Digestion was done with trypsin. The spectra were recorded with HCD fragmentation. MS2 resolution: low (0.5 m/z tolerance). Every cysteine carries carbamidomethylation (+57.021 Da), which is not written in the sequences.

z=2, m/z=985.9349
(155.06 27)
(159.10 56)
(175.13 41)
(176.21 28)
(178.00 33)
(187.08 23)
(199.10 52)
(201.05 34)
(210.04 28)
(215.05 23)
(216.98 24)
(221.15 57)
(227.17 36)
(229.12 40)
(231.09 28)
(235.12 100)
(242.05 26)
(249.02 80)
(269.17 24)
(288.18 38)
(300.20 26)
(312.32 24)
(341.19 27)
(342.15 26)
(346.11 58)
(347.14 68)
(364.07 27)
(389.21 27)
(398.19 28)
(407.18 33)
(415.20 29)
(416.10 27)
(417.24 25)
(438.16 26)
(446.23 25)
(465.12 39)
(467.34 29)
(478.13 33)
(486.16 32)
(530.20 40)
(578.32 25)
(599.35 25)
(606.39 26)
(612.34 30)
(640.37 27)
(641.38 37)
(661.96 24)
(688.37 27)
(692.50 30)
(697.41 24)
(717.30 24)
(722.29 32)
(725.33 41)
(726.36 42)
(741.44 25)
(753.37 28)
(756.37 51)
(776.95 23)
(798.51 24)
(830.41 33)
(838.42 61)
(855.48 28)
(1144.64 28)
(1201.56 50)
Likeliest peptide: LLNNWDVCADMVGTFTD (confidence 0.90)
Mods: only the fixed ones | Error: +0.1 ppm | Intensity explained: 25% | Backbone bonds with an ion: 7 of 16 | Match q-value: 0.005 | Specificity: one end was not made by the enzyme | Order not fixed by the main ion series: N4-W5, C8-D10, M11-F15, T16-D17
Labelled peaks: {"imm. W": 159.10, "a2": 199.10, "b2": 227.17, "y2": 235.12, "b3": 341.19, "b4-NH3": 438.16, "b5": 641.38, "y7-NH3": 753.37, "b6": 756.37, "b7-NH3": 838.42, "b7": 855.48, "b10": 1201.56}